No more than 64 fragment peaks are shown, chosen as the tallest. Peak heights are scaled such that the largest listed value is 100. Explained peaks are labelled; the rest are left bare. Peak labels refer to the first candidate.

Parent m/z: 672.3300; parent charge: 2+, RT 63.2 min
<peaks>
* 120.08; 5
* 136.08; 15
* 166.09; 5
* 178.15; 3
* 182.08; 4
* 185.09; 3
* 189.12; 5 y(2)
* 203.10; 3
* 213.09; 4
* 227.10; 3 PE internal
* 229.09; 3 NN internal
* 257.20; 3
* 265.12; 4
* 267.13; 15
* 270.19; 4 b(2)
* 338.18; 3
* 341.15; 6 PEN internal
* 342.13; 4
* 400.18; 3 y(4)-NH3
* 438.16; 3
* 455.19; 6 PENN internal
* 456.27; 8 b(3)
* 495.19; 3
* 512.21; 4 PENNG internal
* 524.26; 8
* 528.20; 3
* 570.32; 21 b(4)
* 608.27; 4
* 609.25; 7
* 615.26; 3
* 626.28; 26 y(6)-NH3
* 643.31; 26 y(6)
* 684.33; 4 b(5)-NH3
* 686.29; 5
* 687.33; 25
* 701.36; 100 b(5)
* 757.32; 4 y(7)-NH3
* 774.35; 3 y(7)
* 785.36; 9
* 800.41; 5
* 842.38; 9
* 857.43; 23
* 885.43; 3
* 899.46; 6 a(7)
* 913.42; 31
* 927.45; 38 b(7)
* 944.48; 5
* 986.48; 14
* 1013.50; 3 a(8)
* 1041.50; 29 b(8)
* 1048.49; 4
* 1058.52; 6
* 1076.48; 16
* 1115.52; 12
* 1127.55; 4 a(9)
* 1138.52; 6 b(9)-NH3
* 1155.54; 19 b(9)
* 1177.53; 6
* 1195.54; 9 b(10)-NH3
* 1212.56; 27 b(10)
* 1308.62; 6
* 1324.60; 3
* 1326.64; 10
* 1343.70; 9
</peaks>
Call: RLWNMPENNGL
Match confidence: 99%
Elemental formula: C58H90N18O17S; Calculated mass: 1342.6452 Da; Intensity explained: 55%; Protein's organism: Homo sapiens; Order taken from the database: R1-L2, P6-E7
Apparently also in the isolation window: ETEEGIYWRY (2+, m/z 673.31): y(1) 182.08, y(2) 338.18, y(3) 524.26, y(4) 687.33, y(5) 800.41, y(6) 857.43, y(7) 986.48, y(8) 1115.52

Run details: Species: Homo sapiens. Sample conditions: strain: HCT116; material: colon cancer cells. There was no protease digestion in this experiment. Mass spectrometer: Orbitrap Fusion Lumos.